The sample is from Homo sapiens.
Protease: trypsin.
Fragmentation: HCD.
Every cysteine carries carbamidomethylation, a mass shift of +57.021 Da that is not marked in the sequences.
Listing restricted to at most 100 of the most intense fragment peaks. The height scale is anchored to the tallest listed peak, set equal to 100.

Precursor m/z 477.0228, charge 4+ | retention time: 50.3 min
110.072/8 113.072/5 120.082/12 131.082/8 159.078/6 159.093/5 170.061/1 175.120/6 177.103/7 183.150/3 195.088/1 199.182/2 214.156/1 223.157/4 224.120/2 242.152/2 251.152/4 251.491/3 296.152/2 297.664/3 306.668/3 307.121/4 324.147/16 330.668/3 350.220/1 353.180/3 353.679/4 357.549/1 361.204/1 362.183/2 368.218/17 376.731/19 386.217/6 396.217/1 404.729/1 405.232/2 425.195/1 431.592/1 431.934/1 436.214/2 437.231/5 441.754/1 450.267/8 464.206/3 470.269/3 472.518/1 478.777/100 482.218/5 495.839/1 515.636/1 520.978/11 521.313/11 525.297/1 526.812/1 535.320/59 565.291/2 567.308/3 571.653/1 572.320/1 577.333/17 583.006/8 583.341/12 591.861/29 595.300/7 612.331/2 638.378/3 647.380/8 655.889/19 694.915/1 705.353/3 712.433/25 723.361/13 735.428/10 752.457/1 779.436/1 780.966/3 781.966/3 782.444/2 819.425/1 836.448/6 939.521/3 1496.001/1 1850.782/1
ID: GTWHIQILGFPLRPNR, near certain, 99%
Modified residues: none
Elemental formula: C89H137N27O20
Monoisotopic mass: 1904.0533 Da
Mass error: +4.6 ppm
Explained intensity: 86%
Bond coverage: 11 of 15
Taxon: Homo sapiens
Measured neutral mass: 1904.062 Da
Residues the ladder does not order: G1-T2, P11-R13, P14-N15
Peaks accounted for: 478.777 is y8++, 535.320 is y9++, 591.861 is y10++, 712.433 is y12++, 655.889 is y11++, 376.731 is y6++, 368.218 is y6-NH3++, 324.147 is int. WH, 723.361 is b6, 120.082 is immonium F, 583.341 is y14+++ iso1, 521.313 is y13+++ iso1, 520.978 is y13+++, 735.428 is y6-NH3, 131.082 is a2, 583.006 is y14+++, 110.072 is immonium H, 647.380 is y11-NH3++, 450.267 is y7++, 595.300 is b5, 175.120 is y1, 836.448 is b7, 386.217 is y3, 159.078 is b2, 437.231 is int. WHI, 159.093 is immonium W, 482.218 is b4, 251.152 is int. HI, 223.157 is int. HI-CO, 353.180 is b6-H2O++, 470.269 is y8-NH3++, 638.378 is y5-NH3, 705.353 is b6-H2O, 780.966 is y13++, 939.521 is y8-NH3, 464.206 is b4-H2O, 567.308 is a5, 251.491 is y6+++, 242.152 is int. IQ, 565.291 is int. WHIQ, 362.183 is b6++, 296.152 is int. WH-CO, 472.518 is precursor-H2O++++, 752.457 is y6, 526.812 is y9-NH3++, 525.297 is y4-NH3, 441.754 is y7-NH3++, 819.425 is b7-NH3, 214.156 is int. IQ-CO, 425.195 is int. TWH